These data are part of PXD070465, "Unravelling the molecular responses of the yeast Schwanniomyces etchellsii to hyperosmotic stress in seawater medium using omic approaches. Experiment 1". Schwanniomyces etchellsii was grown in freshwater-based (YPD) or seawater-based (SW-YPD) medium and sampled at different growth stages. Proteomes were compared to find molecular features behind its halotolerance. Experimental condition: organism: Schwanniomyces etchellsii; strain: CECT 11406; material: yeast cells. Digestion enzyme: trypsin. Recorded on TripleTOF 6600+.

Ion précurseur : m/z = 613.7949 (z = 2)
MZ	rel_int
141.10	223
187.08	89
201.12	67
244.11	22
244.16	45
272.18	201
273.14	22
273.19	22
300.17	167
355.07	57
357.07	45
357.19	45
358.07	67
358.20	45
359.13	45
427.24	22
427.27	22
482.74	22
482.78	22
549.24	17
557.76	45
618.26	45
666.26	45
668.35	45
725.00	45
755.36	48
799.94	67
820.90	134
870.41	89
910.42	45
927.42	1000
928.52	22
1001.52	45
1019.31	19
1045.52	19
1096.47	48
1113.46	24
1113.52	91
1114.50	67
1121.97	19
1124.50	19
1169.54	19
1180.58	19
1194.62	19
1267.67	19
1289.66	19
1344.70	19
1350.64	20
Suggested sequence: LWGDSYFNPK (90%)
Modified residues: none
Formula: C59H79N13O16
Calculated monoisotopic mass: 1225.5768 Da
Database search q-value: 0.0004
Residues whose order the peaks leave open: D4-S5, Y6-K10
Peak annotations:
272.18  a2
300.17  b2
357.19  b3
668.35  y5
870.41  y7
910.42  y8-NH3
927.42  y8
1096.47  y9-NH3
1113.52  y9